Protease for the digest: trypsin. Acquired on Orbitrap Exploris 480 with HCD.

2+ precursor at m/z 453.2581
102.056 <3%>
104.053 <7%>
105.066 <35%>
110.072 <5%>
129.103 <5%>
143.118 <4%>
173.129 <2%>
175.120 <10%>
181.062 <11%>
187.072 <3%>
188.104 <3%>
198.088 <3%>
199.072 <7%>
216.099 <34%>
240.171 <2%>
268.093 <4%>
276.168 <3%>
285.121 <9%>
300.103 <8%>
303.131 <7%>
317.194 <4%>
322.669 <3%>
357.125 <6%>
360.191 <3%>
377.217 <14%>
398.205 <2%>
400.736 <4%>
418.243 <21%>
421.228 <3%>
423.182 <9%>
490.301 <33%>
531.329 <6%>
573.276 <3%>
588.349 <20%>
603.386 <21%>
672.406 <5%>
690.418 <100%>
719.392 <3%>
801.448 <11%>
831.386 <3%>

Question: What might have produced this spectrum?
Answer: SQSILTTR
Estimated probability: 0.99

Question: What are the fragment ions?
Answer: {"175.120": "y1", "188.104": "a2", "198.088": "b2-18", "199.072": "b2-17", "216.099": "b2", "276.168": "y2", "285.121": "b3-18", "303.131": "b3", "360.191": "y3-17", "377.217": "y3", "398.205": "b4-18", "400.736": "y7-18^2", "490.301": "y4", "603.386": "y5", "672.406": "y6-18", "690.418": "y6", "801.448": "y7-17"}

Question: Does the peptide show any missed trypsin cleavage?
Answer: No missed cleavages.

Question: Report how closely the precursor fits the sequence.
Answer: With a calculated m/z of 453.2562, the error comes to +4.2 ppm.

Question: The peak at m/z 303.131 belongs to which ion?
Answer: mz=303.131; ion=b3; description=the first 3 residues (SQS), charge 1+